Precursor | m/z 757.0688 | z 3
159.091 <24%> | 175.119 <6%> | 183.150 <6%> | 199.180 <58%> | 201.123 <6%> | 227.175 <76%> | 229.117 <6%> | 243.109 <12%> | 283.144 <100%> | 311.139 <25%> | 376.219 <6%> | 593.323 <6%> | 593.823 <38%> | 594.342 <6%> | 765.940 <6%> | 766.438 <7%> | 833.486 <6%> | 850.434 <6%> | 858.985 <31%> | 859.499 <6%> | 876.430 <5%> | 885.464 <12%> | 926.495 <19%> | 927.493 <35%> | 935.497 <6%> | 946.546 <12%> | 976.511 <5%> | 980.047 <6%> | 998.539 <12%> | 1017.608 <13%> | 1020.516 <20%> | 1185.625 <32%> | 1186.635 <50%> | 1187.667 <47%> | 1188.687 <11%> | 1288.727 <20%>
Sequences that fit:
- YFNQSVELTGLALTKLDGTAK 0.90
Theoretical neutral mass: 2268.2002 Da
Error: -6.9 ppm
Matched intensity: 33%
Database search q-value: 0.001
Protein: Signal recognition particle receptor FtsY (ftsY, Q88CR9)
Protein positions: 430-450
Species: Pseudomonas putida
Stretches of unproven order: Y1-F2, N3-Q4, S5-V6, E7-L8, G10-L11, T14-D17, G18-K21
Fragment annotation:
283.14: a2
858.99: y17^2+
311.14: b2
1288.73: y13
1017.61: y10
946.55: y9
766.44: y15^2+ iso1
201.12: y2-17
980.05: y19^2+
376.22: y4
594.34: y12^2+
765.94: y15^2+
833.49: y8

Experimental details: The sample was sourced from Pseudomonas putida KT2440. Digestion protease: trypsin. The mass spectrometer was LTQ Orbitrap XL.